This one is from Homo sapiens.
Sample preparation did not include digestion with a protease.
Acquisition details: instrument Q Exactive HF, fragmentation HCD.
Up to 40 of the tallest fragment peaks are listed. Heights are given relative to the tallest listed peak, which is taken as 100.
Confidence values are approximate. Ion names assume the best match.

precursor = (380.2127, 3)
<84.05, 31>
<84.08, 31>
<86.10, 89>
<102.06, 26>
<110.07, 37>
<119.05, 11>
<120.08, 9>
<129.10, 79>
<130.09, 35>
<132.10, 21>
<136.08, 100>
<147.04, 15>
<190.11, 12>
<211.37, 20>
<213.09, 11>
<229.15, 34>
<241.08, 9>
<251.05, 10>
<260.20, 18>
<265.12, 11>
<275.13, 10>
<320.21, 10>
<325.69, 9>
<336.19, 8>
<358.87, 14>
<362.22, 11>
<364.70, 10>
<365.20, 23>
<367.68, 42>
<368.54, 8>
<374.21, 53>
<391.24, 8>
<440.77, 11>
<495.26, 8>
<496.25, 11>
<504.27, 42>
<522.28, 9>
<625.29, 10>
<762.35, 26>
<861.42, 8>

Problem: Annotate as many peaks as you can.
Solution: y1 +L at 132.10 | y2 +K at 260.20 | y6 2+ at 391.24 | y7 2+ +V at 440.77 | b8 2+ at 504.27 | b2-H2O at 241.08 | b4-H2O at 496.25 | b5-H2O at 625.29 | b6-H2O at 762.35 | b7-H2O at 861.42 | b8-H2O 2+ at 495.26 | a1 at 102.06 | prec-H2O 3+ at 374.21 | internal-VREH at 522.28 | E-H2O immonium at 84.05 | K-NH3 immonium at 84.08 | L/I immonium at 86.10 | H immonium at 110.07

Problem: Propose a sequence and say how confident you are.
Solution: EEVREHVKL
Conf.: very strong, 99%
Runners-up: none found